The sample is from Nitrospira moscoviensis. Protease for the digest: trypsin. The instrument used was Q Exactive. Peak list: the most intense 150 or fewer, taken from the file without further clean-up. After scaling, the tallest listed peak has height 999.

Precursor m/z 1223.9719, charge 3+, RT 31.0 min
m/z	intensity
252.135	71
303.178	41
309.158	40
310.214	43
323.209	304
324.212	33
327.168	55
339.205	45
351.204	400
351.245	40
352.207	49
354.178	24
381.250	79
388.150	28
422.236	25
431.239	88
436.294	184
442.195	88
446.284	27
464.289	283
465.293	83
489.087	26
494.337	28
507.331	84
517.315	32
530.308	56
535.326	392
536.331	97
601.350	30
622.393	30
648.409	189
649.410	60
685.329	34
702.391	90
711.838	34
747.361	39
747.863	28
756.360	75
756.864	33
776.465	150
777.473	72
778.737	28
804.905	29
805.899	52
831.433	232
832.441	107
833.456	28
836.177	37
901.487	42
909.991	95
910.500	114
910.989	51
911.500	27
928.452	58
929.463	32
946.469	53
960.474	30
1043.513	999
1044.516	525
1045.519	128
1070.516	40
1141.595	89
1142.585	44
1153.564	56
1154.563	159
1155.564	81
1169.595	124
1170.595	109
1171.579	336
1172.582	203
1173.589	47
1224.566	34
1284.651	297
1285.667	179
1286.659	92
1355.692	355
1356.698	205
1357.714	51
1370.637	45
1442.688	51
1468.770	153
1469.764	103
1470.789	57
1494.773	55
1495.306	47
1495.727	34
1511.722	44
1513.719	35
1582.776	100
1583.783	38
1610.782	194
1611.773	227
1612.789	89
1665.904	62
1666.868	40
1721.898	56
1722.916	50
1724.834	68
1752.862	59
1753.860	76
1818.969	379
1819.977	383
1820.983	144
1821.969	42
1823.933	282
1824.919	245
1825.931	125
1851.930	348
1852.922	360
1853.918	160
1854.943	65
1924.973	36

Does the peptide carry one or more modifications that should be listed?
Yes, the following: deamidation on N8.

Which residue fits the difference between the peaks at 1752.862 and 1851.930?
That is a gap of 99.068, so it matches valine (V) (residue mass 99.068).

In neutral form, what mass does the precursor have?
3668.894 Da, the result of (m/z minus 1.00728) times 3.

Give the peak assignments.
  303.178 y3
  431.239 y4
  530.308 y5
  601.350 y6
  702.391 y7
  831.433 y8
  946.469 y9
  1043.513 y10
  1171.579 y11
  1284.651 y12
  1355.692 y13
  1468.770 y14
  1721.898 y17
  1818.969 y18
  909.991 y18(2+)
  339.205 b4
  1495.727 b17
  1610.782 b18
  805.899 b18(2+)
  1752.862 b20
  1851.930 b21
  928.452 y9-H2O
  1153.564 y11-H2O
  1154.563 y11-NH3
  901.487 y18-NH3(2+)
  1582.776 a18
  1823.933 a21
  252.135 int. PGP
  310.214 int. PVL
  327.168 int. PAGT
  351.204 int. VPGP
  381.250 int. PVLA
  442.195 int. PAGTN[Deamidated]
  464.289 int. PGPVL
  494.337 int. PVLAI
  535.326 int. PGPVLA
  622.393 int. PVLAIQ
  352.207 int. VPGP+i
  465.293 int. PGPVL+i
  536.331 int. PGPVLA+i
  832.441 y8+i
  910.500 y18(2+)+i
  929.463 y9-H2O+i
  1044.516 y10+i
  1045.519 y10+2i
  1155.564 y11-NH3+i
  1172.582 y11+i
  1173.589 y11+2i
  1356.698 y13+i
  1469.764 y14+i
  1583.783 a18+i
  1611.773 b18+i
  1612.789 b18+2i
  1753.860 b20+i
  1819.977 y18+i
  1820.983 y18+2i
  1852.922 b21+i
  1853.918 b21+2i

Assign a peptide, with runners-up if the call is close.
GALPAGTN[Deamidated]GSAGSRPLSDAAVPGPVLAIQPDETAVQAGR [0.90]